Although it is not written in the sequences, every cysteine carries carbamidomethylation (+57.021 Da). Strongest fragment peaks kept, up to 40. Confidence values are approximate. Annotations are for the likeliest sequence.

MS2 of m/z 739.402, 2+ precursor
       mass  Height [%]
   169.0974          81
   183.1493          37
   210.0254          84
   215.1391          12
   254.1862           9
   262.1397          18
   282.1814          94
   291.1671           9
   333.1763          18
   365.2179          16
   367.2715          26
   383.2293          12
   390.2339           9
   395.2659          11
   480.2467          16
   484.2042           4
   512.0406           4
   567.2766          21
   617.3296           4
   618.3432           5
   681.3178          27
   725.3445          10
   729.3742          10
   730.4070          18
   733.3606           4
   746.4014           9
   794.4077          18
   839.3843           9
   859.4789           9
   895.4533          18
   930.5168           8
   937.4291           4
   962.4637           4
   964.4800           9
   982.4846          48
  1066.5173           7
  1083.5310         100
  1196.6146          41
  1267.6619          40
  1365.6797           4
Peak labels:
169.0974,int. PA
183.1493,a2
215.1391,int. IT
254.1862,a3
262.1397,y2
282.1814,b3
333.1763,y3
367.2715,a4
383.2293,int. PAIT
395.2659,b4
480.2467,y4
567.2766,y5
681.3178,y6
794.4077,y7
895.4533,y8
964.4800,y9-H2O
982.4846,y9
1083.5310,y10
1196.6146,y11
1267.6619,y12
Assignment: LPAITSTLNSFADK
ID confidence: very strong, 99%
Elemental formula: C66H108N16O22 | Calculated monoisotopic mass: 1476.7824 Da | Order taken from the database: L1-P2, D13-K14

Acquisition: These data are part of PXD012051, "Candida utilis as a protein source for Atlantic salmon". Species sampled: Salmo salar. Sample details: material: blood plasma. The digest was prepared with trypsin. Acquisition instrument: Q Exactive.